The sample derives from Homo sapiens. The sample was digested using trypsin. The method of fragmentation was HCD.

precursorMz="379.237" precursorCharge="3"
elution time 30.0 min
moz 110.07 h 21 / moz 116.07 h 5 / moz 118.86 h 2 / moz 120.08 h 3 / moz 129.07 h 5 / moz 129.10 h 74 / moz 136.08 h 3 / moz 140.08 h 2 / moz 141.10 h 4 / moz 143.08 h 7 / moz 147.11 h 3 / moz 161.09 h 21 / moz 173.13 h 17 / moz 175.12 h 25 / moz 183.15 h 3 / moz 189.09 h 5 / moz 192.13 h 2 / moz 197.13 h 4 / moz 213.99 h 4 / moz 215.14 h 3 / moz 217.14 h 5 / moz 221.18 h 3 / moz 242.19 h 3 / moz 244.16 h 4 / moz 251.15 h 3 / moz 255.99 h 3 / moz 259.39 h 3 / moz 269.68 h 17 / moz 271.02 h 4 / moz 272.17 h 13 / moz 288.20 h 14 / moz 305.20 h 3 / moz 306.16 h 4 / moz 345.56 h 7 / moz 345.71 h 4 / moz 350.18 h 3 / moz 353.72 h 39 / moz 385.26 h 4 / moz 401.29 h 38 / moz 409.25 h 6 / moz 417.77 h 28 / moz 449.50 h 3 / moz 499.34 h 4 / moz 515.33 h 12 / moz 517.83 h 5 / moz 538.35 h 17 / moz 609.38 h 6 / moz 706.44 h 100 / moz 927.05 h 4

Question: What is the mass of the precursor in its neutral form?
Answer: The value is 1134.689 Da, the product of (m/z − 1.00728) and 3.

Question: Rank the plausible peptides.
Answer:
- TSLKPAHLLR (0.99)

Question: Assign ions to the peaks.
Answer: 706.44 = y6 | 353.72 = y6^2 | 401.29 = y3 | 417.77 = y7^2 | 175.12 = y1 | 110.07 = imm(H) | 161.09 = a2 | 538.35 = y4 | 269.68 = y4^2 | 288.20 = y2 | 345.56 = y9^3 | 609.38 = y5 | 409.25 = y7-17^2 | 189.09 = b2 | 517.83 = y9^2 | 306.16 = internal PAH | 305.20 = y5^2 | 251.15 = internal HL | 242.19 = internal LK